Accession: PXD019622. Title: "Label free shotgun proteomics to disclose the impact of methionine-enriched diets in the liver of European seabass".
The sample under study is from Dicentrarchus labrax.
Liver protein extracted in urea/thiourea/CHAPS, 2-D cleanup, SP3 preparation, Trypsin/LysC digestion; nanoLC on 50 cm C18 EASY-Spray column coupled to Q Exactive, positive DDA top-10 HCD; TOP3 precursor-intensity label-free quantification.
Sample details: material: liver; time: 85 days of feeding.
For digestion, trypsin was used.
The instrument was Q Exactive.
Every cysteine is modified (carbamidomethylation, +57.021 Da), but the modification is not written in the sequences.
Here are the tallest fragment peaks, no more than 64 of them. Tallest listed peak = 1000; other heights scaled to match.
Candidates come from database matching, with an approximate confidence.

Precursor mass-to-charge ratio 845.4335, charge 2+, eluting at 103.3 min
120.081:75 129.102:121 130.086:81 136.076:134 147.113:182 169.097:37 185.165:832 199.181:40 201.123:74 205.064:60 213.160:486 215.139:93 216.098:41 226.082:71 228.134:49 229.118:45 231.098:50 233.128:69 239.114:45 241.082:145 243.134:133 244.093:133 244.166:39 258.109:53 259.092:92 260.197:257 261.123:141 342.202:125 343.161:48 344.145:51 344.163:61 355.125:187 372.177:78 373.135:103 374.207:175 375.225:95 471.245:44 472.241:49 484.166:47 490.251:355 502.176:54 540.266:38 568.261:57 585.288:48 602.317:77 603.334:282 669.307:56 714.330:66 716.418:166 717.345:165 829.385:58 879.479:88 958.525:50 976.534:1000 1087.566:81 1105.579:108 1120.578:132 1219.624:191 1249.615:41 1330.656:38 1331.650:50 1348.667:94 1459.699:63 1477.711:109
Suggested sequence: VLEENEPYLIDDLK
Estimated confidence: 99%
Molecular formula: C76H120N16O27; Monoisotopic mass: 1688.8509 Da; Error: +0.9 ppm; Intensity explained: 89%; Bonds covered: 12 of 13; Source protein: PYD and CARD domain containing (pycard, A0A8P4KMA8); Measured neutral mass: 1688.852 Da; Order not shown by the fragments: V1-L2
What each peak is:
976.534  y8
185.165  a2
213.160  b2
490.251  y4
603.334  y5
260.197  y2
1219.624  y10
355.125  int(EEN-H2O)
147.113  y1
374.207  int(PYL)
716.418  y6
717.345  int(PYLIDD)
241.082  int(EE-H2O)
261.123  int(PY)
136.076  immonium Y
243.134  int(LE)
244.093  int(EN)
342.202  b3
129.102  y1-H2O
1477.711  y12
1105.579  y9
373.135  int(EEN)
375.225  y3
1348.667  y11
215.139  int(LE-CO)
259.092  int(EE)
879.479  y7
130.086  y1-NH3
1087.566  y9-H2O
372.177  int(LEE)
602.317  int(PYLID)
201.123  int(ID-CO)
226.082  int(EN-H2O)
233.128  int(PY-CO)
714.330  b6
1459.699  y12-H2O
568.261  b5-NH3
502.176  int(EENE)
344.145  int(IDD)
958.525  y8-H2O
231.098  int(EE-CO)
1331.650  y11-H2O isotope
472.241  y4-H2O
585.288  b5
229.118  int(ID)
471.245  b4
216.098  int(EN-CO)
1330.656  y11-H2O